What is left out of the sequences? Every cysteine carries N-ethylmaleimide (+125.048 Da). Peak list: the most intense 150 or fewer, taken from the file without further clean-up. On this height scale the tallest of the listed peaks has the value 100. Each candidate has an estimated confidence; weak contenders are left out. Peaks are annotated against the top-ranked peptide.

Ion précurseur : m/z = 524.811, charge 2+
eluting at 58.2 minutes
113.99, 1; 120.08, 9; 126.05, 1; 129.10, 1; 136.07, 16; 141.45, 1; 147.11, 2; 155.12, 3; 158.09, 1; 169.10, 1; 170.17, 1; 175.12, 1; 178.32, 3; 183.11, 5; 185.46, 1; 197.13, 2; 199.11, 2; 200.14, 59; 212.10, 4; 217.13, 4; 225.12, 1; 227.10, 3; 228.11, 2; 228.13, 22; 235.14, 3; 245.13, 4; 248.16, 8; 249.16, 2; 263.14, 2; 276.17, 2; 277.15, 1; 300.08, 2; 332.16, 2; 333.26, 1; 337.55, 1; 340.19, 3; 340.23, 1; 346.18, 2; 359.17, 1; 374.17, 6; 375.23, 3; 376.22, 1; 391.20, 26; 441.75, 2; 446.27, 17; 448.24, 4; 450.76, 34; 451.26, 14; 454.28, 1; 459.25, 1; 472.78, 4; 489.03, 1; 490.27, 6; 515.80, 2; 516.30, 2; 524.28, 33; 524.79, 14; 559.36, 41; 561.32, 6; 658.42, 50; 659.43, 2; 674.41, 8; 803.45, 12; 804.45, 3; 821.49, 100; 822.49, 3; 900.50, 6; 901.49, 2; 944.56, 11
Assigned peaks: y1 +R at 175.12 | y2 +T at 276.17 | y3 +V at 375.23 | y4 +A at 446.27 | y5 +I at 559.36 | y6 +V at 658.42 | y7 +Y at 821.49 | b2 +NL at 228.13 | b3 +Y at 391.20 | b4 +V at 490.27 | y1-NH3 at 158.09 | b3-NH3 at 374.17 | a2 at 200.14 | precursor-H2O++ at 515.80 | precursor-NH3++ at 516.30 | YV-CO internal at 235.14 | LY-CO internal at 249.16 | YV internal at 263.14 | LY internal at 277.15 | LYV internal at 376.22 | Imm-Y at 136.07 | y6 iso1 at 659.43 | y7 iso1 at 822.49
Match: NLYVIAVTR - confident, 99%
Modifications: none
Elemental formula: C48H81N13O13
Calculated monoisotopic mass: 1047.6077 Da
Share of listed intensity explained: 62%
Bond coverage: 7 of 8
Protein: 60S ribosomal protein l23 (FGENESH: predicted gene_9.274, A0A061AUT5)
Position in protein: 37-45
Taxon: Rhodotorula toruloides
Likely co-fragmented peptide: FPELIAETK (2+, m/z 524.29): y1 at 147.11 | b2 at 245.13 | y2 at 248.16 | y4 at 448.24 | y5 at 561.32 | y6 at 674.41 | y7 at 803.45 | y8 at 900.50

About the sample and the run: The study covers Yarrowia lipolytica and Rhodotorula toruloides. Sample conditions: strain: IFO0880; material: cells; method: label-free data-dependent acquisition, Orbitrap Fusion Lumos. Digestion enzyme: trypsin. These are HCD spectra.